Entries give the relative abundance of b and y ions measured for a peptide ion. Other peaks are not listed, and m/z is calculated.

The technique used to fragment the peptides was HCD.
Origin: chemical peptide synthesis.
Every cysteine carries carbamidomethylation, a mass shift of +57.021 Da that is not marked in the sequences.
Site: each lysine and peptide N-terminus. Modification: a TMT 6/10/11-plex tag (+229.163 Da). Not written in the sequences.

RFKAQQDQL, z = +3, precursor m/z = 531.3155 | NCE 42
* 132.102=304 <y1>
* 193.639=130 <b1^2>
* 386.271=174 <b1>
* 445.802=130 <b3^2>
* 481.321=434 <b4^2>
* 533.340=174 <b2>
* 545.350=434 <b5^2>
* 603.838=43 <y8^2>
* 609.380=217 <b6^2>
* 666.893=999 <b7^2>
* 730.922=87 <b8^2>

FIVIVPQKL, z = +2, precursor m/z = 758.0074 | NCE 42
* 377.239=759 <b1>
* 407.273=10 <y5^2>
* 489.360=200 <y2>
* 490.323=659 <b2>
* 589.391=809 <b3>
* 617.418=80 <y3>
* 692.460=10 <b8^2>
* 702.475=539 <b4>
* 714.471=999 <y4>
* 801.544=190 <b5>
* 813.540=180 <y5>
* 926.624=50 <y6>
* 1025.692=40 <y7>
* 1138.776=20 <y8>

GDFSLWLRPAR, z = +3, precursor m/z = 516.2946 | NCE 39
* 172.108=30 <y3^2>
* 175.119=649 <y1>
* 246.156=20 <y2>
* 250.159=20 <y4^2>
* 287.192=40 <b1>
* 306.701=70 <y5^2>
* 343.209=709 <y3>
* 399.740=110 <y6^2>
* 402.219=659 <b2>
* 456.282=130 <y7^2>
* 499.310=50 <y4>
* 499.798=70 <y8^2>
* 549.287=450 <b3>
* 573.333=819 <y9^2>
* 602.837=140 <b8^2>
* 612.394=70 <y5>
* 630.846=70 <y10^2>
* 636.319=999 <b4>
* 651.364=50 <b9^2>
* 686.882=170 <b10^2>
* 749.403=699 <b5>
* 798.473=70 <y6>
* 935.482=100 <b6>
* 1048.567=40 <b7>

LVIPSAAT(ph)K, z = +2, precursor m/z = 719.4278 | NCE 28
* 343.254=549 <b1>
* 376.276=649 <y1>
* 442.323=500 <b2>
* 555.407=999 <b3>
* 739.492=40 <b5>
* 810.529=40 <b6>
* 881.566=60 <b7>
* 883.449=350 <y6>
* 996.533=80 <y7>
* 1095.601=90 <y8>

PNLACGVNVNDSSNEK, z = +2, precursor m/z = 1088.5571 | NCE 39
* 327.223=50 <b1>
* 376.276=999 <y1>
* 441.266=889 <b2>
* 505.318=310 <y2>
* 554.350=969 <b3>
* 619.361=260 <y3>
* 625.387=749 <b4>
* 706.393=240 <y4>
* 785.418=420 <b5>
* 793.425=929 <y5>
* 842.439=539 <b6>
* 908.452=230 <y6>
* 941.508=400 <b7>
* 1022.495=350 <y7>
* 1055.551=390 <b8>
* 1121.564=140 <y8>
* 1154.619=120 <b9>
* 1235.607=260 <y9>
* 1268.662=70 <b10>
* 1334.675=50 <y10>
* 1383.689=210 <b11>
* 1391.696=100 <y11>
* 1551.727=80 <y12>
* 1622.764=70 <y13>

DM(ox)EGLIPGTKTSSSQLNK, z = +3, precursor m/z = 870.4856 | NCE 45
* 345.197=999 <b1>
* 376.276=557 <y1>
* 490.319=491 <y2>
* 492.233=65 <b2>
* 603.403=328 <y3>
* 621.275=49 <b3>
* 678.297=229 <b4>
* 725.935=115 <y9^2>
* 731.461=131 <y4>
* 791.381=229 <b5>
* 804.970=33 <y11^2>
* 818.493=213 <y5>
* 853.496=410 <y12^2>
* 904.465=98 <b6>
* 905.525=213 <y6>
* 910.038=33 <y13^2>
* 992.557=360 <y7>
* 1060.569=49 <b16^2>
* 1093.605=197 <y8>
* 1450.863=33 <y9>
* 1551.911=98 <y10>
* 1705.985=65 <y12>

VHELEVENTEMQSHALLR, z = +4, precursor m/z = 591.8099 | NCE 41
* 175.119=430 <y1>
* 233.652=440 <b2^2>
* 288.203=170 <y2>
* 298.174=999 <b3^2>
* 305.195=90 <y5^2>
* 329.239=559 <b1>
* 348.711=50 <y6^2>
* 354.716=450 <b4^2>
* 401.287=200 <y3>
* 412.741=30 <y7^2>
* 419.237=679 <b5^2>
* 466.298=959 <b2>
* 468.771=90 <b6^2>
* 472.324=430 <y4>
* 478.261=50 <y8^2>
* 533.293=90 <b7^2>
* 542.782=20 <y9^2>
* 590.314=40 <b8^2>
* 593.306=40 <y10^2>
* 595.340=789 <b3>
* 609.383=270 <y5>
* 696.415=410 <y6>
* 708.424=190 <b4>
* 824.474=290 <y7>
* 837.467=240 <b5>
* 936.535=40 <b6>
* 955.514=270 <y8>
* 1084.557=120 <y9>
* 1179.621=30 <b8>
* 1185.604=40 <y10>

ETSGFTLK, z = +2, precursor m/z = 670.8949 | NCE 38
* 359.213=849 <b1>
* 376.276=999 <y1>
* 460.260=370 <b2>
* 489.360=440 <y2>
* 547.292=260 <b3>
* 590.407=440 <y3>
* 604.314=370 <b4>
* 737.476=160 <y4>
* 751.382=529 <b5>
* 794.497=290 <y5>
* 852.430=509 <b6>
* 881.529=250 <y6>
* 965.514=230 <b7>
* 982.577=420 <y7>

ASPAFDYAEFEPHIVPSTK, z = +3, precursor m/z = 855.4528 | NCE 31
* 301.207=60 <b1>
* 331.208=20 <y4^2>
* 376.276=230 <y1>
* 388.239=90 <b2>
* 477.323=30 <y2>
* 505.813=50 <y7^2>
* 554.340=200 <y8^2>
* 556.329=50 <b4>
* 564.355=40 <y3>
* 661.408=999 <y4>
* 692.395=30 <y10^2>
* 703.398=50 <b5>
* 760.477=460 <y5>
* 818.425=270 <b6>
* 846.399=410 <b13^2>
* 873.561=150 <y6>
* 873.967=30 <y13^2>
* 902.941=160 <b14^2>
* 952.475=160 <b15^2>
* 981.488=80 <b7>
* 1010.620=50 <y7>
* 1052.525=100 <b8>
* 1089.059=40 <y17^2>
* 1107.672=140 <y8>
* 1181.568=210 <b9>
* 1328.636=80 <b10>
* 1457.679=290 <b11>

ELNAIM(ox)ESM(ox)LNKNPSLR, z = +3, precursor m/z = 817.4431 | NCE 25
* 175.119=714 <y1>
* 359.213=571 <b1>
* 472.297=856 <b2>
* 529.319=143 <y7^2>
* 585.861=143 <y8^2>
* 586.340=428 <b3>
* 657.377=285 <b4>
* 702.895=714 <y10^2>
* 767.416=571 <y11^2>
* 770.461=428 <b5>
* 840.934=143 <y12^2>
* 932.999=571 <b12^2>
* 990.021=999 <b13^2>
* 1046.539=714 <b7>
* 1057.632=143 <y7>
* 1082.063=143 <b15^2>
* 1138.605=428 <b16^2>

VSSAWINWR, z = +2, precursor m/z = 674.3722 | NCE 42
* 175.119=959 <y1>
* 329.239=500 <b1>
* 361.198=290 <y2>
* 416.271=220 <b2>
* 475.241=130 <y3>
* 503.303=410 <b3>
* 574.340=999 <b4>
* 588.325=80 <y4>
* 760.419=470 <b5>
* 774.405=50 <y5>
* 845.442=50 <y6>
* 873.503=100 <b6>
* 932.474=50 <y7>
* 987.546=80 <b7>
* 1019.506=200 <y8>

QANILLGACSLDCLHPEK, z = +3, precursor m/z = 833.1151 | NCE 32
* 301.689=30 <y3^2>
* 358.229=50 <b1>
* 370.219=170 <y4^2>
* 376.276=130 <y1>
* 426.761=10 <y5^2>
* 429.266=40 <b2>
* 505.318=60 <y2>
* 506.776=100 <y6^2>
* 543.309=60 <b3>
* 564.289=30 <y7^2>
* 602.371=999 <y3>
* 620.831=20 <y8^2>
* 656.393=140 <b4>
* 664.348=20 <y9^2>
* 739.430=140 <y4>
* 744.363=10 <y10^2>
* 769.477=200 <b5>
* 779.881=10 <y11^2>
* 808.392=50 <y12^2>
* 852.514=20 <y5>
* 864.934=20 <y13^2>
* 882.561=170 <b6>
* 921.476=30 <y14^2>
* 939.582=50 <b7>
* 948.487=120 <b15^2>
* 978.018=10 <y15^2>
* 1010.620=80 <b8>
* 1012.545=30 <y6>
* 1070.558=20 <y17^2>
* 1127.572=30 <y7>
* 1170.650=80 <b9>
* 1240.656=10 <y8>
* 1257.682=20 <b10>
* 1327.688=10 <y9>
* 1485.793=20 <b12>
* 1645.824=10 <b13>
* 1758.908=20 <b14>

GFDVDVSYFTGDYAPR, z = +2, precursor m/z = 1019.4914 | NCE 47
* 175.119=434 <y1>
* 272.172=369 <y2>
* 287.192=456 <b1>
* 343.209=130 <y3>
* 434.260=195 <b2>
* 506.272=640 <y4>
* 549.287=999 <b3>
* 621.299=11 <y5>
* 648.355=130 <b4>
* 678.321=33 <y6>
* 763.382=739 <b5>
* 779.368=11 <y7>
* 862.451=98 <b6>
* 949.483=98 <b7>
* 1089.500=11 <y9>
* 1112.546=11 <b8>
* 1275.600=22 <y11>

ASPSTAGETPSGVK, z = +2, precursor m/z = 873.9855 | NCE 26
* 301.207=519 <b1>
* 376.276=749 <y1>
* 388.239=999 <b2>
* 475.344=90 <y2>
* 532.366=170 <y3>
* 572.324=100 <b4>
* 619.398=40 <y4>
* 673.372=220 <b5>
* 680.370=150 <y12^2>
* 716.450=949 <y5>
* 723.885=170 <y13^2>
* 744.409=360 <b6>
* 801.430=120 <b7>
* 817.498=480 <y6>
* 930.473=519 <b8>
* 946.541=80 <y7>
* 1003.562=490 <y8>
* 1031.521=529 <b9>
* 1074.599=210 <y9>
* 1175.647=110 <y10>
* 1215.605=100 <b11>
* 1262.679=60 <y11>
* 1272.627=60 <b12>
* 1359.732=709 <y12>
* 1371.695=350 <b13>
* 1446.764=260 <y13>